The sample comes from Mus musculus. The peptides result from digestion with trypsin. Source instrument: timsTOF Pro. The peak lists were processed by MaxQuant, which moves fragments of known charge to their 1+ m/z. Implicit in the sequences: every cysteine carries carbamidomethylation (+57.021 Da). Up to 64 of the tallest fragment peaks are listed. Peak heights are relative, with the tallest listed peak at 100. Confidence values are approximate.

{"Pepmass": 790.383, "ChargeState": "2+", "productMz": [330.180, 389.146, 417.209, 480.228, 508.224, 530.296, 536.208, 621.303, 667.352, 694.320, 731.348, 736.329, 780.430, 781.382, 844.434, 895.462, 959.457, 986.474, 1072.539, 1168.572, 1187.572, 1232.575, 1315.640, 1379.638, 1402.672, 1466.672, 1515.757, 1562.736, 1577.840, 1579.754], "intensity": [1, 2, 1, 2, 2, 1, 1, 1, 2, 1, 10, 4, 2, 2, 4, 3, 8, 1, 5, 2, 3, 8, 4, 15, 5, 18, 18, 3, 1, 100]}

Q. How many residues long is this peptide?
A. It has 13 residues.

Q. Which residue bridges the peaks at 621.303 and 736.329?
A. Subtraction gives 115.026, which matches the residue mass of aspartate (D) (115.027).

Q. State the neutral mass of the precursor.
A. Multiplying (m/z − 1.00728) by 2 gives a neutral mass of 1578.751 Da.

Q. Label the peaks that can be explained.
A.
| m/z | ion |
|---|---|
| 731.348 | y6 |
| 844.434 | y7 +I |
| 959.457 | y8 +D |
| 480.228 | y8²⁺ |
| 1072.539 | y9 +L |
| 1232.575 | y10 +C |
| 1379.638 | y11 +F |
| 1466.672 | y12 +S |
| 508.224 | b4 |
| 621.303 | b5 +L |
| 736.329 | b6 +D |
| 986.474 | b8 +IH |
| 667.352 | y6-CH4SO |
| 780.430 | y7-CH4SO |
| 895.462 | y8-CH4SO |
| 1168.572 | y10-CH4SO |
| 1315.640 | y11-CH4SO |
| 1402.672 | y12-CH4SO |
| 330.180 | b3-H2O |
| 781.382 | precursor-H2O²⁺ |
| 1579.754 | precursor |
| 389.146 | internal CLD |

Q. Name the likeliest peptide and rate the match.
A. ISFCLDIHNM[Oxidation]SVK, probability 99%